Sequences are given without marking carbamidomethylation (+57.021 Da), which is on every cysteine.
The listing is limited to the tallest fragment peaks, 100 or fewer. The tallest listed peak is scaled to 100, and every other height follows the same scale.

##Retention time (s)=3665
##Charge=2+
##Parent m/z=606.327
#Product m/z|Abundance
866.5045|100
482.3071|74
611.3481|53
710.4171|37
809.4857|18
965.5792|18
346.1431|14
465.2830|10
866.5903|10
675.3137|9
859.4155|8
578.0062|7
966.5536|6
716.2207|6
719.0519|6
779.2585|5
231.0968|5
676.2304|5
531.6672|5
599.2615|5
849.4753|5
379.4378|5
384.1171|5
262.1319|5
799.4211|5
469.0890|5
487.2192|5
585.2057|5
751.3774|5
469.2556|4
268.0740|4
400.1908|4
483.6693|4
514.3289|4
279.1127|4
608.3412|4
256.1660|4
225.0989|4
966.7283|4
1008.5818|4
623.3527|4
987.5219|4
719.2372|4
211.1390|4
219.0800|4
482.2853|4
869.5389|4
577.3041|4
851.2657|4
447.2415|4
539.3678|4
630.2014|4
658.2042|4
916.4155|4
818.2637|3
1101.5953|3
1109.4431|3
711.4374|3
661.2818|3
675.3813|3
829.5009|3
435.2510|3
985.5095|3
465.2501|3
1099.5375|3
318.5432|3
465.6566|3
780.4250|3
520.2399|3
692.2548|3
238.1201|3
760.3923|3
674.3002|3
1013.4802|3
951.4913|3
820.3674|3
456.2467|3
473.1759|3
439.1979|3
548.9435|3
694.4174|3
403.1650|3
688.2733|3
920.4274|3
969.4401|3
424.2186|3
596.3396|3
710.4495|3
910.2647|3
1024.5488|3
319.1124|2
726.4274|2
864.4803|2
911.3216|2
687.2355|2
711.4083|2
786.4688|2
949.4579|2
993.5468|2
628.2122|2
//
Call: DMVGVVEPLPR [0.99]
Modifications: none
Chemical formula: C53H90N14O16S
Calculated monoisotopic mass: 1210.6380 Da
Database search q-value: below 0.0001
Residues whose order the peaks leave open: D1-M2, P8-R11
Fragment annotation:
219.08  a2+
256.17  int. VGV
346.14  b3+
403.17  b4+
465.28  y4-NH3+
482.31  y4+
611.35  y5+
710.42  y6+
809.49  y7+
849.48  y8-NH3+
866.50  y8+
965.58  y9+

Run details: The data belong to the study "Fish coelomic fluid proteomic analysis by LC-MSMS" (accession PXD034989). Proteins were cut into peptides with trypsin. Acquisition instrument: timsTOF Pro.